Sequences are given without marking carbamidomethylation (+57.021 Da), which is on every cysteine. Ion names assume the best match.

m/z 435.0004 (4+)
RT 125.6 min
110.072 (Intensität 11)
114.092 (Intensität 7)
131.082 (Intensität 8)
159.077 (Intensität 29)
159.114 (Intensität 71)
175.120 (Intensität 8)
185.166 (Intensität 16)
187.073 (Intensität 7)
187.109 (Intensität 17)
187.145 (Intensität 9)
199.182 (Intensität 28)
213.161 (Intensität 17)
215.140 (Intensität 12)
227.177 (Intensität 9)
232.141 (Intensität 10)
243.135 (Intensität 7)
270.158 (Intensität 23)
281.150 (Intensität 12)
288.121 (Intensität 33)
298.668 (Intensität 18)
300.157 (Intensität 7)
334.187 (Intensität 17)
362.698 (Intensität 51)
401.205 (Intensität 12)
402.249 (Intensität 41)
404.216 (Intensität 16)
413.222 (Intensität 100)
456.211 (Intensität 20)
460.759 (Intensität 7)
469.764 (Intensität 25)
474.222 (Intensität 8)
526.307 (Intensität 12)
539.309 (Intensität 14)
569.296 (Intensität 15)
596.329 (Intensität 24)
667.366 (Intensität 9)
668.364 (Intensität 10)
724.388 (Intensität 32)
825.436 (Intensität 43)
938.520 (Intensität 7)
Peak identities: y1 175.12, y2 232.14, y4 402.25, y5 539.31, y5^2+ 270.16, y6 596.33, y6^2+ 298.67, y7 667.37, y7^2+ 334.19, y8 724.39, y8^2+ 362.70, y9 825.44, y9^2+ 413.22, y10 938.52, y10^2+ 469.76, y11^2+ 526.31, b2 187.11, b5 474.22, b14^2+ 668.36, y9-18^2+ 404.22, y10-18^2+ 460.76, b5-18 456.21, b6-18 569.30, a2 159.11, internal TG-28 131.08, internal TG 159.08, internal IV-28 185.17, internal GE 187.07, internal IT-28 187.15, internal LI-28 199.18, internal IV 213.16, internal IT 215.14, internal LI 227.18, internal EI 243.14, internal TGE 288.12, internal GEI 300.16, internal TGEI 401.21, imm(H) 110.07
Possible identities:
- SVTGEIVLITGAGHGIGR (prob. 99%)
Mods: none | Chemical formula: C75H129N23O24 | Theoretical neutral mass: 1735.9581 Da | Error: +8.3 ppm | Explained intensity: 98% | Protein's organism: Homo sapiens | Measured neutral mass: 1735.972 Da | Stretches of unproven order: S1-V2, T3-E5, I6-V7, G15-I16

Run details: The sample was taken from Homo sapiens. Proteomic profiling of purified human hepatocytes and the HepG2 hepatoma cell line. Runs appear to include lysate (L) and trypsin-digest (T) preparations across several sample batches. The digestion used trypsin. Spectra were acquired by HCD fragmentation.